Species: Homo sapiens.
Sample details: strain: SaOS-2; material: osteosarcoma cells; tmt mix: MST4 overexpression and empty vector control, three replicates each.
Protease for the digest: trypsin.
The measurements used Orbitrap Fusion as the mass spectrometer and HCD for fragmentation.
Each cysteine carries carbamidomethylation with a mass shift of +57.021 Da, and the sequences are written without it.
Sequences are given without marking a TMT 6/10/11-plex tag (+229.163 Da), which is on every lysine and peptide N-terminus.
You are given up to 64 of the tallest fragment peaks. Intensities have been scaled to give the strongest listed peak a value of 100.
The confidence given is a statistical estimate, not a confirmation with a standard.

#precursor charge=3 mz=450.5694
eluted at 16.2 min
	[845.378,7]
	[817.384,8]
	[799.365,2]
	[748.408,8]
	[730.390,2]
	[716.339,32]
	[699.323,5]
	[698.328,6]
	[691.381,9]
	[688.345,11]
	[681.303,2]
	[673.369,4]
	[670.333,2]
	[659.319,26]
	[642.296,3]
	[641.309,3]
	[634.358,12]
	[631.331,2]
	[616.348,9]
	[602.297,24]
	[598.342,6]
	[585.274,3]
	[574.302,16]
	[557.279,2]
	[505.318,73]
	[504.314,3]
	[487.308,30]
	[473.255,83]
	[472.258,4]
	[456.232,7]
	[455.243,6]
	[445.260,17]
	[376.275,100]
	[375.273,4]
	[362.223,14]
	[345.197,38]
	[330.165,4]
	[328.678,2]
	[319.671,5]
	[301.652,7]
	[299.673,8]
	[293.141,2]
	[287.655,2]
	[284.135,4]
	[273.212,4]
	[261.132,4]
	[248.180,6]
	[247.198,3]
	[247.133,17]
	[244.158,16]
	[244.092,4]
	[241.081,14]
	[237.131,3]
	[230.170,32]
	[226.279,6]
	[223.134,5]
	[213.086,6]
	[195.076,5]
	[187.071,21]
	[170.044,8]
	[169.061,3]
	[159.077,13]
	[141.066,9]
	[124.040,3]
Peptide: DQEGGEEK (prob. 99%)
Modifications: only the fixed ones; Elemental formula: C50[13C]8H94N12[15N]2O22; Error: -0.9 ppm; Matched intensity: 78%; Bond coverage: 7 of 7; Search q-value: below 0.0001; Protein's organism: Homo sapiens; Observed mass: 1348.686 Da; Order taken from the database: none
Marked peaks: 376.275 y1, 505.318 y2, 634.358 y3, 691.381 y4, 748.408 y5, 345.197 b1, 473.255 b2, 602.297 b3, 659.319 b4, 716.339 b5, 845.378 b6, 487.308 y2-H2O, 244.158 y2-H2O++, 616.348 y3-H2O, 673.369 y4-H2O, 730.390 y5-H2O, 455.243 b2-H2O, 456.232 b2-NH3, 585.274 b3-NH3, 641.309 b4-H2O, 642.296 b4-NH3, 698.328 b5-H2O, 445.260 a2, 574.302 a3, 688.345 a5, 817.384 a6, 159.077 int(EG-CO), 169.061 int(EG-H2O), 187.071 int(EG), 244.092 int(EGG), 230.170 whole tag